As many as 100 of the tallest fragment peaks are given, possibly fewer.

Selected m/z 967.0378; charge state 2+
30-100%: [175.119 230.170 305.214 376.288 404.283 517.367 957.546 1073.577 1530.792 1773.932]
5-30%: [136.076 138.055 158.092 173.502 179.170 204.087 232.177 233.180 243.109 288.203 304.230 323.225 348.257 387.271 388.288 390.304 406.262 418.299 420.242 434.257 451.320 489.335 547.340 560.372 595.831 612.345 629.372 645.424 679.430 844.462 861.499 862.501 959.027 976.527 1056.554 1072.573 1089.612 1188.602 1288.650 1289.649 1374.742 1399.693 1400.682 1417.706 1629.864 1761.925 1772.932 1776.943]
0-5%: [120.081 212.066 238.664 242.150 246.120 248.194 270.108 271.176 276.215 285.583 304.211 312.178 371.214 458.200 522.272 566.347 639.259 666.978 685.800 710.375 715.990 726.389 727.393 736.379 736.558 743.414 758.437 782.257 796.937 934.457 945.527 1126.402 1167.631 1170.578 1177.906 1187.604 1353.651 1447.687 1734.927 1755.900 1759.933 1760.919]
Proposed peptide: [+304.2071]-VLQTDDITNNQVLR 99%
Modifications: a TMTpro tag on the N-terminus; Mass error: +0.5 ppm; Bond coverage: 12 of 13; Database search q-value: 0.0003; Precursor neutral mass: 1932.061 Da
Fragment ions:
404.283,b1
376.288,a1
305.214,whole tag
175.119,y1
957.546,y8
517.367,b2
1072.573,y9
976.527,b6
645.424,b3
844.462,y7
158.092,y1-NH3
612.345,y5-NH3
288.203,y2
1089.612,b7
629.372,y5
861.499,b5
1288.650,y11
387.271,y3
271.176,y2-NH3
458.200,int. TNNQ
743.414,y6
726.389,y6-NH3
1187.604,y10
1170.578,y10-NH3

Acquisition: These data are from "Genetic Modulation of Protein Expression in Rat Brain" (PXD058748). The sample comes from Rattus norvegicus. Conditions of this sample: material: whole brain. Peptides were produced with trypsin as the protease. Fragmentation by HCD; spectra measured on Orbitrap Fusion.